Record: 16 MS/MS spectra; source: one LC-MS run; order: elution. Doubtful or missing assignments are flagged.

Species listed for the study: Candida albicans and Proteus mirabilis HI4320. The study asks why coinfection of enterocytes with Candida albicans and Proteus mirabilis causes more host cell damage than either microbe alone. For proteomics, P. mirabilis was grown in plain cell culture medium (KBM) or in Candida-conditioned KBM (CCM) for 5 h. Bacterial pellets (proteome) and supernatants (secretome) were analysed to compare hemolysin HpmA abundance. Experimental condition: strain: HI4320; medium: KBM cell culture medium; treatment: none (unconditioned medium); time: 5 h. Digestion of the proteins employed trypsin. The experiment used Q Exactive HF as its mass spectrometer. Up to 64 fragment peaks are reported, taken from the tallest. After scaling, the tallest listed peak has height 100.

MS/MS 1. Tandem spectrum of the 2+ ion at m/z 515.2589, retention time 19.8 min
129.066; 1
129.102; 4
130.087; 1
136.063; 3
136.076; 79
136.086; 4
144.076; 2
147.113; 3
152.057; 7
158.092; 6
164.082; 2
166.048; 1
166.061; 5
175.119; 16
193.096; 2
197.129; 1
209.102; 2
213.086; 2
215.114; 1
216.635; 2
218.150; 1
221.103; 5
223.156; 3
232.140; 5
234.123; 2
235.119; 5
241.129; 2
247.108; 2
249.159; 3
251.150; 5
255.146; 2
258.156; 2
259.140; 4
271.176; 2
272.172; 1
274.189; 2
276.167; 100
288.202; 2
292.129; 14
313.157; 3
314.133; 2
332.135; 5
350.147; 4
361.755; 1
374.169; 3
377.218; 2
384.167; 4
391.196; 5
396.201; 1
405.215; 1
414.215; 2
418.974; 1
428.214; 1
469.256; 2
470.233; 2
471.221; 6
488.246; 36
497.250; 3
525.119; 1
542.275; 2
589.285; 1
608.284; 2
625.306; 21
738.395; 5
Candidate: AGYIHPDTR (99%)
Calculated monoisotopic mass: 1028.5039 Da; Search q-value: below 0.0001; Protein match: Glucose-6-phosphate 1-dehydrogenase (zwf, B4EVU4); Residues: 36-44
Marked peaks: 129.066 b2, 136.076 immonium Y, 158.092 y1-NH3, 175.119 y1, 213.086 internal PD, 223.156 internal IH-CO, 235.119 internal HP, 251.150 internal IH, 258.156 y2-H2O, 259.140 y2-NH3, 276.167 y2, 292.129 b3, 313.157 y5++, 314.133 internal PDT, 350.147 internal HPD, 374.169 y3-NH3, 377.218 a4, 391.196 y3, 405.215 b4, 414.215 internal YIH, 470.233 y4-H2O, 471.221 y4-NH3, 488.246 y4, 542.275 b5, 608.284 y5-NH3, 625.306 y5, 738.395 y6

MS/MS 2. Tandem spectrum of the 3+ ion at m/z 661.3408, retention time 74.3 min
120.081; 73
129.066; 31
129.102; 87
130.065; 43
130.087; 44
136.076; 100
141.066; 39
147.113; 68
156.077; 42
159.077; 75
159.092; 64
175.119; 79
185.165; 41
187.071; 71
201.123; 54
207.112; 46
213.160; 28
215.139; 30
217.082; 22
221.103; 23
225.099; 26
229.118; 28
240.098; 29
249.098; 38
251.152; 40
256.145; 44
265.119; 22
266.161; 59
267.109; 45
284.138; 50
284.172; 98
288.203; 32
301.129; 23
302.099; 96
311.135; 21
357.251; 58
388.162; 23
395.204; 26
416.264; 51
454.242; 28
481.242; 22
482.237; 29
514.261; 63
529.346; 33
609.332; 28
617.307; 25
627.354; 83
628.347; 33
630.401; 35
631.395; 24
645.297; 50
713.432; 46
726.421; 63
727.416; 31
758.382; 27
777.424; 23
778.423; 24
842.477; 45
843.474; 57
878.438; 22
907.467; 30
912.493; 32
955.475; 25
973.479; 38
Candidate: TGVSHYIGTGPWVLTEHK (99%)
Calculated monoisotopic mass: 1981.0058 Da; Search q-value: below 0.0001; Protein match: ABC transporter. substrate-binding protein (PMI2947, B4EZP9); Residues: 176-193
Marked peaks: 129.102 y1-H2O, 130.087 y1-NH3, 136.076 immonium Y, 141.066 b2-H2O, 147.113 y1, 159.077 b2, 159.092 immonium W, 207.112 y3++, 266.161 y2-H2O, 284.172 y2, 388.162 internal SHY, 395.204 y3-H2O, 454.242 a5, 481.242 internal LTEH, 482.237 b5, 514.261 y4, 609.332 y5-H2O, 617.307 a6, 627.354 y5, 645.297 b6, 726.421 y6, 758.382 b7, 912.493 y7, 955.475 b10-H2O, 973.479 b10

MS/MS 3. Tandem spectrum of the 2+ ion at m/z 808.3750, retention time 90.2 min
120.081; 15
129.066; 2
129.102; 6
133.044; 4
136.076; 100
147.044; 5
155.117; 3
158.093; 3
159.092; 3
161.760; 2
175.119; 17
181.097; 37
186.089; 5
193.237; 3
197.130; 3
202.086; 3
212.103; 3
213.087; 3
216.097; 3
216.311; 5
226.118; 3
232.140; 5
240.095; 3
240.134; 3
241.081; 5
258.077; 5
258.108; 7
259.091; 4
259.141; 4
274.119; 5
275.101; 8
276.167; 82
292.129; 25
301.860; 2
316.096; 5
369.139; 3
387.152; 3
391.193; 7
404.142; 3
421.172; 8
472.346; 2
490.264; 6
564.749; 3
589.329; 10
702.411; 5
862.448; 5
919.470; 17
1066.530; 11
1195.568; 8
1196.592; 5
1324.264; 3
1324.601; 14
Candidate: YQEEFGC[Carbamidomethyl]IVVDTR (99%)
Calculated monoisotopic mass: 1614.7348 Da; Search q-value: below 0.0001; Protein match: Oxidoreductase, Fe-S subunit (PMI0070, B4EU07); Residues: 143-155
Marked peaks: 120.081 immonium F, 133.044 immonium C(cam), 136.076 immonium Y, 158.093 y1-NH3, 175.119 y1, 240.095 internal QE-H2O, 241.081 internal EE-H2O, 258.108 internal QE, 259.091 internal EE, 259.141 y2-NH3, 274.119 b2-H2O, 275.101 b2-NH3, 276.167 y2, 292.129 b2, 369.139 internal QEE-H2O, 387.152 internal QEE, 391.193 y3, 404.142 b3-NH3, 421.172 b3, 490.264 y4, 589.329 y5, 702.411 y6, 862.448 y7, 919.470 y8, 1066.530 y9, 1195.568 y10, 1324.601 y11

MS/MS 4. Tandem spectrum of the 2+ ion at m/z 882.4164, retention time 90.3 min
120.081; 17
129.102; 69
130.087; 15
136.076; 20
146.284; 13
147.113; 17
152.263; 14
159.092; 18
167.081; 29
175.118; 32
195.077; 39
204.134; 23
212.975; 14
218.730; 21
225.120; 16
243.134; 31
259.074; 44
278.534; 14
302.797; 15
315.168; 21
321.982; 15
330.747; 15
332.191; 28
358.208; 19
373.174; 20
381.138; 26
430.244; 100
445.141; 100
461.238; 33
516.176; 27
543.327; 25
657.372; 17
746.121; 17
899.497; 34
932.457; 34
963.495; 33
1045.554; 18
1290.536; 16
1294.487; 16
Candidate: QM[Oxidation]EGAWLGSDLVEQGK (90%)
Calculated monoisotopic mass: 1762.8196 Da; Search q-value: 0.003; Protein match: Outer membrane protein assembly factor BamA (yaeT, B4F262); Residues: 371-386
Marked peaks: 129.102 y1-H2O, 130.087 y1-NH3, 147.113 y1, 159.092 immonium W, 204.134 y2, 259.074 b2-NH3, 315.168 y3-NH3, 332.191 y3, 373.174 internal LGSD, 445.141 b4-NH3, 461.238 y4, 516.176 b5-NH3, 932.457 y9, 1045.554 y10
Probably mixed in: AGLGM[Oxidation]M[Oxidation]DGVLENIPSAR/2 at m/z 881.93, with 175.118 y1, 430.244 y4, 543.327 y5, 657.372 y6, 899.497 y8

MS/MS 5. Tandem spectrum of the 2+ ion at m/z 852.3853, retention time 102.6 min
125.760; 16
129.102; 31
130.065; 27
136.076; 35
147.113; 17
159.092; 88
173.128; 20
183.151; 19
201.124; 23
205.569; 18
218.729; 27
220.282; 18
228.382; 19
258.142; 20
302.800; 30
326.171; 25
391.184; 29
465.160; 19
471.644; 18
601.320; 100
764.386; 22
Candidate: VTWDGM[Oxidation]AYYPLDEK (90%)
Calculated monoisotopic mass: 1702.7549 Da; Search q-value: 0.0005; Protein match: Outer membrane protein assembly factor BamA (yaeT, B4F262); Residues: 610-623
Marked peaks: 129.102 y1-H2O, 136.076 immonium Y, 147.113 y1, 159.092 immonium W, 173.128 a2, 201.124 b2, 258.142 y2-H2O, 326.171 internal PLD, 391.184 y3, 601.320 y5, 764.386 y6

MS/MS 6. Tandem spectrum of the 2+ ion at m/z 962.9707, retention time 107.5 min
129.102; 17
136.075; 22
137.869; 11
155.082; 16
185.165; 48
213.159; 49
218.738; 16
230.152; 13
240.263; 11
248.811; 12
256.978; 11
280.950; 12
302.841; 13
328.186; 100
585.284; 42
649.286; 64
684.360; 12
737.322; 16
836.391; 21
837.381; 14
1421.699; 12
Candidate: LVDLPGYGYAQVPEEM[Oxidation]K (60%)
Marked peaks: 129.102 y1-H2O, 136.075 immonium Y, 155.082 internal PG, 185.165 a2, 213.159 b2, 230.152 y2-CH4SO, 328.186 b3, 585.284 y5-CH4SO, 649.286 y5, 684.360 y6-CH4SO

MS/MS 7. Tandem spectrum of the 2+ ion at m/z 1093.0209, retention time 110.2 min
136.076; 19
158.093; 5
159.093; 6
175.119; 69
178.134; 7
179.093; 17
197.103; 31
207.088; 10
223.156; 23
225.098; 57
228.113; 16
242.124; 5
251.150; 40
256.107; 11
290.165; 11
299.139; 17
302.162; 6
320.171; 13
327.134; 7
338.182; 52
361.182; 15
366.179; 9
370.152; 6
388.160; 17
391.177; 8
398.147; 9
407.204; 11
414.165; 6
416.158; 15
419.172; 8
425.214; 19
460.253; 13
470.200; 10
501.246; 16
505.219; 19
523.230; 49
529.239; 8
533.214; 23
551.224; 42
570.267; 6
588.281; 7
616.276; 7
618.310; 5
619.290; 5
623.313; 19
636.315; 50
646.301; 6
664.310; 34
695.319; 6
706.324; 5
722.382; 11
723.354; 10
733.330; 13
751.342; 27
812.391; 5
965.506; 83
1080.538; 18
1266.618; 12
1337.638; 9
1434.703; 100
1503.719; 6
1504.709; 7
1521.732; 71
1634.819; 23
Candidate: YYSHLSPAWDGSVVYVADR (99%)
Calculated monoisotopic mass: 2184.0276 Da; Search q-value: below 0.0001; Protein match: Outer membrane protein assembly factor BamB (bamB, B4EZT0); Residues: 56-74
Marked peaks: 136.076 immonium Y, 158.093 y1-NH3, 159.093 immonium W, 175.119 y1, 197.103 internal SH-CO, 207.088 internal SH-H2O, 223.156 internal HL-CO, 225.098 internal SH, 251.150 internal HL, 299.139 a2, 320.171 internal SHL-H2O, 327.134 b2, 338.182 internal SHL, 361.182 y3, 370.152 internal YSH-H2O, 388.160 internal YSH, 414.165 b3, 425.214 internal SHLS, 460.253 y4, 470.200 internal PAWD, 501.246 internal YSHL, 523.230 a4, 533.214 b4-H2O, 551.224 b4, 623.313 y5, 636.315 a5, 646.301 b5-H2O, 664.310 b5, 722.382 y6, 733.330 b6-H2O, 751.342 b6, 965.506 y9, 1080.538 y10, 1266.618 y11, 1337.638 y12, 1434.703 y13, 1503.719 y14-H2O, 1504.709 y14-NH3, 1521.732 y14, 1634.819 y15

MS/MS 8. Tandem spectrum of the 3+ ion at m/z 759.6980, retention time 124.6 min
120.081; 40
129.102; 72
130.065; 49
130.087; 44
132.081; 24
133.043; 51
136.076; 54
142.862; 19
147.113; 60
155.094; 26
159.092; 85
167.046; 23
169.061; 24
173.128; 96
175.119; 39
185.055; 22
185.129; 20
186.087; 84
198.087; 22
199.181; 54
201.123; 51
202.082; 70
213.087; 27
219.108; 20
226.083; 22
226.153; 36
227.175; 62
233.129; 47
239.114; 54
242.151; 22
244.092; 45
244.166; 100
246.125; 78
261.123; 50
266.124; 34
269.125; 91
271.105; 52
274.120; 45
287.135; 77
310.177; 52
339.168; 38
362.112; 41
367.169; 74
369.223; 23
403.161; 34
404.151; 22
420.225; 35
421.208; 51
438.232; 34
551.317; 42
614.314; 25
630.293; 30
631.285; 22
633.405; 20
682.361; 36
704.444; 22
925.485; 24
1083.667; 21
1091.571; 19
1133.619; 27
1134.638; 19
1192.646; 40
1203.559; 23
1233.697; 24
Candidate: SNC[Carbamidomethyl]LITHQPDWGSVMIQYK (90%)
Calculated monoisotopic mass: 2276.0718 Da; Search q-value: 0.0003; Protein match: NADPH-dependent 7-cyano-7-deazaguanine reductase (queF, B4F2E4); Residues: 187-205
Marked peaks: 129.102 y1-H2O, 130.087 y1-NH3, 133.043 immonium C(cam), 136.076 immonium Y, 147.113 y1, 159.092 immonium W, 185.055 b2-NH3, 202.082 b2, 310.177 y2, 362.112 b3, 367.169 internal THQ, 420.225 y3-H2O, 421.208 y3-NH3, 438.232 y3, 551.317 y4, 682.361 y5, 925.485 y8

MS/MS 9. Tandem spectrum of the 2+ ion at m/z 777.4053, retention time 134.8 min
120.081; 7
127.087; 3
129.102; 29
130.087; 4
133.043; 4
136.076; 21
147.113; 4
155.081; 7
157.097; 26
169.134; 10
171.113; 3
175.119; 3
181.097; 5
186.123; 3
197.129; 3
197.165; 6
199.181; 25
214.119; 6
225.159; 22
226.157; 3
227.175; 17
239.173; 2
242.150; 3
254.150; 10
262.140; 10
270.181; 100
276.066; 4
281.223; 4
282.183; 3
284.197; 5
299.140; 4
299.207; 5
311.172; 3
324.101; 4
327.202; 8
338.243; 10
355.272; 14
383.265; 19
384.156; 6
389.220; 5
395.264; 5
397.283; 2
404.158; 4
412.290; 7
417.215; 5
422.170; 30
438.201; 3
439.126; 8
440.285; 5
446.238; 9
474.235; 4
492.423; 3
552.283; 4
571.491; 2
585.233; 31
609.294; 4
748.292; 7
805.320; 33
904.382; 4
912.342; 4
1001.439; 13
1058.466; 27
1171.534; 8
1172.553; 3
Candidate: GVLLIGPVGYYC[Carbamidomethyl]DK (99%)
Calculated monoisotopic mass: 1552.7960 Da; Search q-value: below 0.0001; Protein match: Membrane protein (PMI2917, B4EZL9); Residues: 430-443
Marked peaks: 127.087 internal GP-CO, 129.102 a2, 130.087 y1-NH3, 133.043 immonium C(cam), 136.076 immonium Y, 147.113 y1, 155.081 internal GP, 157.097 b2, 169.134 internal PV-CO, 171.113 internal IG, 197.129 internal PV, 199.181 internal LL-CO, 227.175 internal LL, 254.150 internal GPV, 262.140 y2, 270.181 b3, 276.066 internal C[Carbamidomethyl]D, 284.197 internal LIG, 311.172 internal GPVG, 324.101 internal YC[Carbamidomethyl], 355.272 a4, 383.265 b4, 384.156 internal GYY, 397.283 internal LLIG, 404.158 y3-H2O, 417.215 internal PVGY, 422.170 y3, 439.126 internal YC[Carbamidomethyl]D, 585.233 y4, 748.292 y5, 805.320 y6, 904.382 y7, 1001.439 y8, 1058.466 y9, 1171.534 y10

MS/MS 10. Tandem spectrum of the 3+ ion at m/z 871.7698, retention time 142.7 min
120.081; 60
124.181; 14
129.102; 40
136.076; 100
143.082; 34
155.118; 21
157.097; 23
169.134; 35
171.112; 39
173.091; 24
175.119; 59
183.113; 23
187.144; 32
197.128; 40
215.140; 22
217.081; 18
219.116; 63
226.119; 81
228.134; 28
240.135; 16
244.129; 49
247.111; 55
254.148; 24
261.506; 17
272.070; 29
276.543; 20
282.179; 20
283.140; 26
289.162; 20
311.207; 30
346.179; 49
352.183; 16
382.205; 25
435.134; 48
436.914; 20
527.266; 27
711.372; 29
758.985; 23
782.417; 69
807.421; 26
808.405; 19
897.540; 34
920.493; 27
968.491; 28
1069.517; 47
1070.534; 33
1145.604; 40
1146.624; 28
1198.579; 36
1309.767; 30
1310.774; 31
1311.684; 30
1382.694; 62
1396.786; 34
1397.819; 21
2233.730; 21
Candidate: AATIGVAMGSGTDVALETADAALTHNR (90%)
Calculated monoisotopic mass: 2612.2864 Da; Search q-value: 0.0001; Protein match: P-type Zn(2+) transporter (ppaA, B4EWZ9); Residues: 679-705
Marked peaks: 143.082 b2, 175.119 y1, 226.119 b3-H2O, 228.134 internal GVA, 244.129 b3, 289.162 y2, 527.266 y4, 782.417 y7, 968.491 y9, 1198.579 y11, 1382.694 y13

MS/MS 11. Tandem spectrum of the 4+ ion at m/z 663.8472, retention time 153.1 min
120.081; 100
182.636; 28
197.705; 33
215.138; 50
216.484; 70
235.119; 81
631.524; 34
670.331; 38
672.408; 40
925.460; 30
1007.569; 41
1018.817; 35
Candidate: ERPGVMFADMELIGVPHTIVIGDR (60%)
Marked peaks: 120.081 immonium F, 670.331 b6, 672.408 y6, 1007.569 y9

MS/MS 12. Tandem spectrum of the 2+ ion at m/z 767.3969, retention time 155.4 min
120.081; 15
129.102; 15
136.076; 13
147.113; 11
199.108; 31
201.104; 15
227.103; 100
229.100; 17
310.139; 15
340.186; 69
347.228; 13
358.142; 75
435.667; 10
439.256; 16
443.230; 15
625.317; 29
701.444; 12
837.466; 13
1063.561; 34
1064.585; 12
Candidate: MPELPELVYDSLK (99%)
Calculated monoisotopic mass: 1532.7796 Da; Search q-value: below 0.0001; Protein match: Probable protein kinase UbiB (ubiB, B4EWD1); Residues: 459-471
Marked peaks: 129.102 y1-H2O, 136.076 immonium Y, 147.113 y1, 199.108 internal PE-CO, 201.104 a2, 227.103 internal PE, 229.100 b2, 340.186 internal PEL, 347.228 y3, 358.142 b3, 439.256 internal PELV, 625.317 y5, 837.466 y7, 1063.561 y9

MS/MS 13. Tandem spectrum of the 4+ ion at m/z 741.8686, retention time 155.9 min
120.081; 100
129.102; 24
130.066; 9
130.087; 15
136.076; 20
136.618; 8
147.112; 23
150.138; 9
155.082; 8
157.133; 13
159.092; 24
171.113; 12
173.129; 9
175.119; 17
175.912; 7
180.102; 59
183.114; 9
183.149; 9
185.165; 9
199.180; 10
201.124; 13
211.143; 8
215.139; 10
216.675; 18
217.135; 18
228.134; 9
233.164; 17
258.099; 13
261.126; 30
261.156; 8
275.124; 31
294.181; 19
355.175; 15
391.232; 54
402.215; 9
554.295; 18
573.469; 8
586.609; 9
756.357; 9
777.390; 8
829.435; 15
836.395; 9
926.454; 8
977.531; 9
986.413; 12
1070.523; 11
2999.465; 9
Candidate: HHLDNVLIHSGEPIGVFLDDSDYPFK (90%)
Calculated monoisotopic mass: 2963.4454 Da; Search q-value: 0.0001; Protein match: Xaa-Pro dipeptidase (pepQ, B4EWE3); Residues: 26-51
Marked peaks: 120.081 immonium F, 129.102 y1-H2O, 130.087 y1-NH3, 136.076 immonium Y, 147.112 y1, 275.124 b2, 294.181 y2, 391.232 y3, 554.295 y4, 756.357 y6, 829.435 b7, 986.413 y8

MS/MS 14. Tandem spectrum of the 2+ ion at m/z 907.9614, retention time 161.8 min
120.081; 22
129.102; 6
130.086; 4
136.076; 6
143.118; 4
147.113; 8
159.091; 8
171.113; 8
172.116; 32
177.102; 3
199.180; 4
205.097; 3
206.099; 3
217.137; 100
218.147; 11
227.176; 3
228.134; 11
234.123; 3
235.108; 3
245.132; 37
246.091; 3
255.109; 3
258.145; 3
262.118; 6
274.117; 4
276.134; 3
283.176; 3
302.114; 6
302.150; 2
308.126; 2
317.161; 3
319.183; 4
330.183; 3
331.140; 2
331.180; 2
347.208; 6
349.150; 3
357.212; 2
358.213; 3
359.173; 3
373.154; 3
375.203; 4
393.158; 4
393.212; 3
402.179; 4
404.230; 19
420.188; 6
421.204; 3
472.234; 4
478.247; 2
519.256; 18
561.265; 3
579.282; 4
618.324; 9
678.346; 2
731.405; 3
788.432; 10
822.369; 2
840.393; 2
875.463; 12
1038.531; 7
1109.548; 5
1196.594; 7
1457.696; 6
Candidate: MIIGGFSAYSGLVDWAK (99%)
Calculated monoisotopic mass: 1813.9073 Da; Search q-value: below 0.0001; Protein match: Serine hydroxymethyltransferase (glyA, B4EZV5); Residues: 169-185
Marked peaks: 120.081 immonium F, 129.102 y1-H2O, 130.086 y1-NH3, 136.076 immonium Y, 143.118 internal IG-CO, 147.113 y1, 159.091 immonium W, 171.113 internal IG, 177.102 internal GF-CO, 199.180 internal II-CO, 205.097 internal GF, 217.137 a2, 218.147 y2, 227.176 internal II, 228.134 internal IGG, 235.108 internal FS, 245.132 b2, 258.145 internal SGL, 262.118 internal GGF, 274.117 internal DW-CO, 302.114 internal DW, 308.126 internal YSG, 349.150 internal GGFS, 357.212 internal SGLV, 358.213 b3, 373.154 internal DWA, 375.203 internal IGGF, 404.230 y3, 519.256 y4, 618.324 y5, 731.405 y6, 788.432 y7, 875.463 y8, 1038.531 y9, 1109.548 y10, 1196.594 y11, 1457.696 y14

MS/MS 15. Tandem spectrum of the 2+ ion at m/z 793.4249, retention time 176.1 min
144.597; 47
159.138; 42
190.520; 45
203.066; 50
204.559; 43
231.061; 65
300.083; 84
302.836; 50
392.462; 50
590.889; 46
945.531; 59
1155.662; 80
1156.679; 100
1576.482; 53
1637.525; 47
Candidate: DDSLPLDSLLAAISR (60%)
Marked peaks: 203.066 a2, 231.061 b2, 300.083 b3-H2O, 945.531 y9, 1155.662 y11

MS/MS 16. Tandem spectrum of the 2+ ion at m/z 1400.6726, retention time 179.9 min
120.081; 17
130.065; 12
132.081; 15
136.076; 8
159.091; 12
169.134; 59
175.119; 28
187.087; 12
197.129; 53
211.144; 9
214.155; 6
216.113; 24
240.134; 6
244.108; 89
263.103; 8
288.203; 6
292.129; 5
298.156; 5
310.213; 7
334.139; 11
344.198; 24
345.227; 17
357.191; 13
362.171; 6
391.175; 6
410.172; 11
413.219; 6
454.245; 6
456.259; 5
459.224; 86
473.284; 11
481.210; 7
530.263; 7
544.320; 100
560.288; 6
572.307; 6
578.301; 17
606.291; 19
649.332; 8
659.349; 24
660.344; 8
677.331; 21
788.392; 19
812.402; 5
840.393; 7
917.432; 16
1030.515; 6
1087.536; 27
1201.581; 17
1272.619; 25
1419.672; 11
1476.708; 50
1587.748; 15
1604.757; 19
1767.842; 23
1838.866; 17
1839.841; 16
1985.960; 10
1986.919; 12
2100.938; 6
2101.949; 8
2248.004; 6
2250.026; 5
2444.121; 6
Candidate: GWLPVFDFAYQGFANGLEEDAQGLR (99%)
Calculated monoisotopic mass: 2799.3293 Da; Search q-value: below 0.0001; Protein match: Aminotransferase (aspC, B4EVB7); Residues: 205-229
Marked peaks: 120.081 immonium F, 136.076 immonium Y, 159.091 immonium W, 169.134 internal PV-CO, 175.119 y1, 197.129 internal PV, 211.144 internal LP, 216.113 a2, 244.108 b2, 263.103 internal FD, 288.203 y2, 292.129 internal YQ, 310.213 internal LPV, 334.139 internal DFA, 344.198 internal PVF, 345.227 y3, 357.191 b3, 362.171 internal VFD, 410.172 internal FDF, 454.245 b4, 456.259 y4-NH3, 459.224 internal PVFD, 473.284 y4, 481.210 internal FDFA, 544.320 y5, 606.291 internal PVFDF, 659.349 y6, 677.331 internal PVFDFA, 788.392 y7, 917.432 y8, 1030.515 y9, 1087.536 y10, 1201.581 y11, 1272.619 y12, 1419.672 y13, 1476.708 y14, 1587.748 y15-NH3, 1604.757 y15, 1767.842 y16, 1838.866 y17, 2100.938 y19, 2101.949 y19 isotope, 2248.004 y20